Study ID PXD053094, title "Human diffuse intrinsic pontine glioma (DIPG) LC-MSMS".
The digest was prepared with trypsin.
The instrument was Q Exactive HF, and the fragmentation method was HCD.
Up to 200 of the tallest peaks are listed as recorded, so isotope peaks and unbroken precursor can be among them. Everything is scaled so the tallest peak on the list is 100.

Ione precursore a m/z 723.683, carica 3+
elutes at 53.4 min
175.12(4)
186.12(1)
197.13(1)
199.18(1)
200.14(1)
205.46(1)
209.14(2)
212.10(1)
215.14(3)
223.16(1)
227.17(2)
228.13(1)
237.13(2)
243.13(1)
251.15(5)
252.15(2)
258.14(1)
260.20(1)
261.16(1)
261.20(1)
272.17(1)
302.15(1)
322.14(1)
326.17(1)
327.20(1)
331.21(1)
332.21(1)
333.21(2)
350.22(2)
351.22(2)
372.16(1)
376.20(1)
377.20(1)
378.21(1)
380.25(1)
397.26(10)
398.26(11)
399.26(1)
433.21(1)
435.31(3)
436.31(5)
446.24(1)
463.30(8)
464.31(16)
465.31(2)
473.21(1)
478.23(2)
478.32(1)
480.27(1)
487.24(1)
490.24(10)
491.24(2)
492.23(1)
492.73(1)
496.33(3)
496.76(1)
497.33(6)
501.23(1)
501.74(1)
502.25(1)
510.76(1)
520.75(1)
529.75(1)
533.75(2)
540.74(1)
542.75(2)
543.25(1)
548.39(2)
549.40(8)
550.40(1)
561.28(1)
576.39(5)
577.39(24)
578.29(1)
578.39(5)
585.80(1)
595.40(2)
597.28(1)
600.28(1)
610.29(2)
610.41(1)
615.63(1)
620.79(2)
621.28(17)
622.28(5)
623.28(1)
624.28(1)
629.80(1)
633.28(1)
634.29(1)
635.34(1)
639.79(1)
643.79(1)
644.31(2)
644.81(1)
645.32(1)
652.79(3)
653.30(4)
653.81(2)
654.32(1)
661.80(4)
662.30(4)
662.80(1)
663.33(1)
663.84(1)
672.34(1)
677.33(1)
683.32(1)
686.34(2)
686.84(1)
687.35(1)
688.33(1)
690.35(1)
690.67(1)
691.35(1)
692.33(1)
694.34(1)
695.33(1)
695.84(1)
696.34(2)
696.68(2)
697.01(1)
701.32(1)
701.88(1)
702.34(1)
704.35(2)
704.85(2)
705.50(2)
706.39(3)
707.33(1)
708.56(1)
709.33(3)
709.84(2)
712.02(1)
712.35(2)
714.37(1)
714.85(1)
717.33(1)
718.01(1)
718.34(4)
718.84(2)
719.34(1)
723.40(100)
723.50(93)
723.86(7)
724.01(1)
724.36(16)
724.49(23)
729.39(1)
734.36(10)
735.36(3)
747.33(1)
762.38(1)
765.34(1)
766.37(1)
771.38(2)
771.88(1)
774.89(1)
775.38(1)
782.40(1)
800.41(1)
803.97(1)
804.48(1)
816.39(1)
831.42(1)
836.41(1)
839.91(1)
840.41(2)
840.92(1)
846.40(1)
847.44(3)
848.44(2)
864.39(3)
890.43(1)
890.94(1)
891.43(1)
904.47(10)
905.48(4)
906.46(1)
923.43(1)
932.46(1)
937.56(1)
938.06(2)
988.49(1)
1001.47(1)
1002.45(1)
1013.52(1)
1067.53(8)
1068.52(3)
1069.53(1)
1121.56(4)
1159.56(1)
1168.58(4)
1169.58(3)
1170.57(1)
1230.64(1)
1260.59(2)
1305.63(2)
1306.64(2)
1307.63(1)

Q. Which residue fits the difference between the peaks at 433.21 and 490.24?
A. The interval measures 57.03 and matches glycine (G), residue mass 57.02.

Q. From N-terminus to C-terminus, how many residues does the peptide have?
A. The peptide has 19 residues.

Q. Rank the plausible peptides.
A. ELM(+15.99)THHVHTYGLIMGGSNR
Chance of being right: 99%

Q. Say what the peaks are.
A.
ion	m/z
y(1)	175.12
a(2)	215.14
b(2)	243.13
int TYG	322.14
b(3)-CH4SO	326.17
b(3)-H2O	372.16
y(4)	433.21
b(4)-H2O	473.21
y(5)	490.24
y(5) 13C	491.24
b(8)-H2O++	492.23
b(8)-H2O++ 13C	492.73
b(8)++	501.23
b(9)-H2O++	542.75
b(9)-H2O++ 13C	543.25
y(6)	621.28
y(6) 13C	622.28
b(10)++	633.28
y(12)-H2O++	644.31
y(12)-H2O++ 13C	644.81
y(12)-H2O++ 13C2	645.32
b(11)-H2O++	652.79
b(11)++	661.80
b(11)++ 13C	662.30
b(11)++ 13C2	662.80
y(13)-NH3++	694.34
b(12)-H2O++	709.33
b(12)-H2O++ 13C	709.84
y(7)-NH3	717.33
precursor-NH3+++	718.01
b(12)++	718.34
b(12)++ 13C	718.84
b(12)++ 13C2	719.34
y(7)	734.36
y(7) 13C	735.36
b(6)-H2O	747.33
y(14)-H2O++	762.38
b(6)	765.34
y(14)++	771.38
y(14)++ 13C	771.88
b(13)++	774.89
b(13)++ 13C	775.38
a(7)	836.41
y(15)++	839.91
b(14)++	840.41
b(14)++ 13C	840.92
b(7)-H2O	846.40
y(8)	847.44
y(8) 13C	848.44
b(7)	864.39
y(16)++	890.43
y(9)	904.47
y(9) 13C	905.48
b(8)	1001.47
y(10)	1067.53
y(11)	1168.58
y(11) 13C	1169.58
y(11) 13C2	1170.57
y(12)	1305.63
y(12) 13C	1306.64
y(12) 13C2	1307.63

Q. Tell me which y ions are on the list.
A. y1, y4, y5, y6, y7, y8, y9, y10, y11, y12, y14, y15 and y16.

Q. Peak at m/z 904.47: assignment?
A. The signal at m/z 904.47 corresponds to y(9), namely the last 9 residues (GLIMGGSNR), charge 1+.